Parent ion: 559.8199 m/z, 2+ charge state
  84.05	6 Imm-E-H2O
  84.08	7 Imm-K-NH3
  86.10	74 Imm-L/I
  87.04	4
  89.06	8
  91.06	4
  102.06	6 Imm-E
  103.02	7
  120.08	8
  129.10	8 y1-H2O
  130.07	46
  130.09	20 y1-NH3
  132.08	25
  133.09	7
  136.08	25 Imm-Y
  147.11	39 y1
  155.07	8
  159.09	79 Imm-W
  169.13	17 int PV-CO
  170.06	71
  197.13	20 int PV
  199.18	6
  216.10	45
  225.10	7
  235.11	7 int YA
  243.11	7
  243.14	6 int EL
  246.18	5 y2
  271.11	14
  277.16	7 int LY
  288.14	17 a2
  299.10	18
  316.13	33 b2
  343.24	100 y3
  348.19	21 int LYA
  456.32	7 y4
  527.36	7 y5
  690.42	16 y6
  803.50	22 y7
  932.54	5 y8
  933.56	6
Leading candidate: WELYALPVK (99%)
PTMs: none | Chemical formula: C56H83N11O13 | Theoretical neutral mass: 1117.6172 Da | Cleavages seen: 8 of 8 | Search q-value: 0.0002 | Protein match: Discoidin-2 (dscE, P42530) | Location: 149-157 | Protein's organism: Dictyostelium discoideum | Order taken from the database: none

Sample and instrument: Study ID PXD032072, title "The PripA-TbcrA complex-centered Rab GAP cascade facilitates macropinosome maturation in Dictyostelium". The sample was taken from Dictyostelium discoideum. Proteolysis: trypsin. MS instrument: Q Exactive | fragmentation: HCD.